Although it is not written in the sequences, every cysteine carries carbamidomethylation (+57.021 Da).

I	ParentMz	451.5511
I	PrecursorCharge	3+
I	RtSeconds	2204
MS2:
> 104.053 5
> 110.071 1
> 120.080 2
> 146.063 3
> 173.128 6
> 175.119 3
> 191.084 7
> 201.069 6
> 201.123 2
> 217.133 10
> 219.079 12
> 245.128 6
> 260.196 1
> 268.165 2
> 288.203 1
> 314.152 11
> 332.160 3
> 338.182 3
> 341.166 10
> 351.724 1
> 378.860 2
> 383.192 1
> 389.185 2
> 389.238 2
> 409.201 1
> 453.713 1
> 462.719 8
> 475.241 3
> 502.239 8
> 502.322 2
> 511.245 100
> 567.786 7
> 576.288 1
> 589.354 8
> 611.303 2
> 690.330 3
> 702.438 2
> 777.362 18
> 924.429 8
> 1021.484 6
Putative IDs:
1) MSIPFSNTHYR [99%]
Modified residues: none
Theoretical neutral mass: 1351.6343 Da
Error: -2.1 ppm
Bonds covered: 10 of 10
Peaks accounted for: imm(M) 104.053; imm(H) 110.071; imm(F) 120.080; internal SI-28 173.128; y(1) 175.119; a(2) 191.084; b(2)-18 201.069; internal SI 201.123; internal PF-28 217.133; b(2) 219.079; internal PF 245.128; b(3)-18 314.152; b(3) 332.160; y(2) 338.182; y(8)^3+ 341.166; y(9)^3+ 378.860; y(6)^2+ 389.185; y(7)-18^2+ 453.713; y(7)^2+ 462.719; y(3) 475.241; y(8)-18^2+ 502.239; y(8)^2+ 511.245; y(9)^2+ 567.786; b(5) 576.288; y(10)^2+ 611.303; y(5) 690.330; b(7) 777.362; y(7) 924.429; y(8) 1021.484

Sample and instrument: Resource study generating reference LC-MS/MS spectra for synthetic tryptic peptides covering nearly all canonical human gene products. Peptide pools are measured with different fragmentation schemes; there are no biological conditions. Sample conditions: run type: standard. Dissociation method: HCD. Source: synthetic peptides.